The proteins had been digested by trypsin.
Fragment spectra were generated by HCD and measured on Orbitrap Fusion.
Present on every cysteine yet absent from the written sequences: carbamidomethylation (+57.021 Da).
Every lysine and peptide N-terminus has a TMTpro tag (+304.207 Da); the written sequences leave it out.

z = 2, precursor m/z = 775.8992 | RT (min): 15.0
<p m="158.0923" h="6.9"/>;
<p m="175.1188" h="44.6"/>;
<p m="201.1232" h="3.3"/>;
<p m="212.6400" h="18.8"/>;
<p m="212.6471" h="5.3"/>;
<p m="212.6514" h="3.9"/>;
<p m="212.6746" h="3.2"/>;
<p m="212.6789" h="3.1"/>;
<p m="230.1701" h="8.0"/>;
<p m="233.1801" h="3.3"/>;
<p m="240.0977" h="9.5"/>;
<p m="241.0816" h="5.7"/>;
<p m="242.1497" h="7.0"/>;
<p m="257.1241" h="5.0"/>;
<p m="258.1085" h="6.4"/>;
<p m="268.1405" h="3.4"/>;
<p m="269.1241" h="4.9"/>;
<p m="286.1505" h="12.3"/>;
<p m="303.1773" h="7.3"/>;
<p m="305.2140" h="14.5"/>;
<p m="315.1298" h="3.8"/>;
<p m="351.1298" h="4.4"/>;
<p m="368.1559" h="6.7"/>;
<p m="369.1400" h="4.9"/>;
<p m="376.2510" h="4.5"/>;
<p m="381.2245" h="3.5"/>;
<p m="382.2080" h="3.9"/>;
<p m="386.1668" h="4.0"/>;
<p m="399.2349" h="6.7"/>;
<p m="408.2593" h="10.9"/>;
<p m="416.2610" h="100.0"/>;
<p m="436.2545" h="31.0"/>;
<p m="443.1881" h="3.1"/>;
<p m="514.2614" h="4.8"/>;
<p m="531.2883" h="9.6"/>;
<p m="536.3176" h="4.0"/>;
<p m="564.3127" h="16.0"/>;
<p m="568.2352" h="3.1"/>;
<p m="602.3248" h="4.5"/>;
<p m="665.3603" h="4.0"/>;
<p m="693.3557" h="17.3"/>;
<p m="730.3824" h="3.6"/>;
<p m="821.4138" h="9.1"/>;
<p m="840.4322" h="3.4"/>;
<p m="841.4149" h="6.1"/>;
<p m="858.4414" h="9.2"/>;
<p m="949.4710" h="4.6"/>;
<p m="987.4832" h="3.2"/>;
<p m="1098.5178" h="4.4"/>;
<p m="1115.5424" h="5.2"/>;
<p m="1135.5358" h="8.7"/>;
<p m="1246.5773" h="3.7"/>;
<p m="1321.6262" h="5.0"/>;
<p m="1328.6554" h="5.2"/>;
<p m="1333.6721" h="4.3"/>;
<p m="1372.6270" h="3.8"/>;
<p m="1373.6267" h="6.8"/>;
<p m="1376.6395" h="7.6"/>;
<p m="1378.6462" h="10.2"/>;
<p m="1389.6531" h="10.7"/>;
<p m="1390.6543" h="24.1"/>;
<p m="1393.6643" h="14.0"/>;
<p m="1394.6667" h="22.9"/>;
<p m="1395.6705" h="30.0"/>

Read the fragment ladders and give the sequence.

The precursor sits at m/z 775.8992 with charge 2+, so the neutral mass is 1549.784 Da.

y ions: C-terminus first, starting mass water plus a proton (19.018):
y1 175.1188: +156.1010 = R
y2 303.1773: +128.0585 = Q
y3 416.2610: +113.0837 = L/I
y4 531.2883: +115.0273 = D
y5 602.3248: +71.0365 = A
y6 730.3824: +128.0576 = Q
y7 858.4414: +128.0590 = Q
y8 987.4832: +129.0418 = E
y9 1115.5424: +128.0592 = Q
Difference between MH+ and the last y ion: 435.25 = M with the terminal +304.21

b ladder from the N-terminus, baseline proton = 1.007:
b1 436.2545: +435.2472 = M with the terminal +304.21
b2 564.3127: +128.0582 = Q
b3 693.3557: +129.0430 = E
b4 821.4138: +128.0581 = Q
b5 949.4710: +128.0572 = Q
b(n) 1135.5358: +186.0648 = a gap that fits W, or A + D, or E + G (order open)
The last b ion falls 397.24 short of MH+ minus water, which corresponds to a stretch of undetermined residues

Record: peptide MQEQQADLQR, matched; mass 1549.784 Da, calculated. These steps cannot tell L from I.

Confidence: confident, 99%
Peak labels: y1-NH3 158.0923; y1 175.1188; QE-H2O internal 240.0977; LQ internal 242.1497; QQ internal 257.1241; QE internal 258.1085; y2-NH3 286.1505; y2 303.1773; tag ion 305.2140; QAD internal 315.1298; QEQ-H2O internal 368.1559; QEQ internal 386.1668; y3-NH3 399.2349; a1 408.2593; y3 416.2610; b1 436.2545; QQAD internal 443.1881; y4-NH3 514.2614; y4 531.2883; a2 536.3176; b2 564.3127; y5 602.3248; a3 665.3603; b3 693.3557; y6 730.3824; b4 821.4138; y7-H2O 840.4322; y7-NH3 841.4149; y7 858.4414; b5 949.4710; y8 987.4832; y9-NH3 1098.5178; y9 1115.5424; b7 1135.5358